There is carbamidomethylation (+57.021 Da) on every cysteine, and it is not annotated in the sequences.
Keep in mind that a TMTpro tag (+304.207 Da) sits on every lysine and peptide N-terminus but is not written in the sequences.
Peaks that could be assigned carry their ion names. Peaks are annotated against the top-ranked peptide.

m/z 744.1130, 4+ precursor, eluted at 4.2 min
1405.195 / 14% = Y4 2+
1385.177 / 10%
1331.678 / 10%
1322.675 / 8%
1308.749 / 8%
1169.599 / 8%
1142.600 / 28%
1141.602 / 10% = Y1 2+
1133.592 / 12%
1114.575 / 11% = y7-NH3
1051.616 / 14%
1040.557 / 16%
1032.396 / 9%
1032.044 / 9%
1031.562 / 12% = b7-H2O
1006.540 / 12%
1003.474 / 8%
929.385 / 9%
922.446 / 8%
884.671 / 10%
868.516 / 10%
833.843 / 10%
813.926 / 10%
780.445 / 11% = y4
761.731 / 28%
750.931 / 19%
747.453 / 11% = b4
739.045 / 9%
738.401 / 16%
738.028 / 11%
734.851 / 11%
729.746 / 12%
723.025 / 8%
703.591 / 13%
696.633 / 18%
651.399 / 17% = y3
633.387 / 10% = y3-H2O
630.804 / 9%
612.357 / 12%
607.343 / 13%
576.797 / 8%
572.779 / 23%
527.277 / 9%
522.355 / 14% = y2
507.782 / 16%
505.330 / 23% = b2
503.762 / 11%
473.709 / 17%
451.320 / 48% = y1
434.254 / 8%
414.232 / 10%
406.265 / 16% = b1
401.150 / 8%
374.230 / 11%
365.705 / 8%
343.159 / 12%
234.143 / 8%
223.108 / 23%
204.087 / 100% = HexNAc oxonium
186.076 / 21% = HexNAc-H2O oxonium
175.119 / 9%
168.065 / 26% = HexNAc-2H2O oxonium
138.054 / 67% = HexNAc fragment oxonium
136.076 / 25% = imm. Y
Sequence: TVLEN[Glycan:HexNAc2Hex3]STSYEEAK picked at isotope +2 (90%)
PTMs: an N-glycan of composition HexNAc2Hex3 on N5; Chemical formula: C112[13C]14H205N19[15N]4O57; Theoretical neutral mass: 2970.4201 Da; Explained intensity: 43%; Bonds covered: 7 of 12; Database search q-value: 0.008; Measured neutral mass: 2972.423 Da (M+2 peak)

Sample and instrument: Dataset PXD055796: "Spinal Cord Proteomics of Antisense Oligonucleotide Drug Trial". The sample derives from Homo sapiens. Experimental condition: run type: fraction series; material: spinal cord tissue; extract: high-pH reversed-phase peptide fraction; fraction: 56. enzyme=trypsin. Fragmentation by HCD; spectra measured on Orbitrap Astral.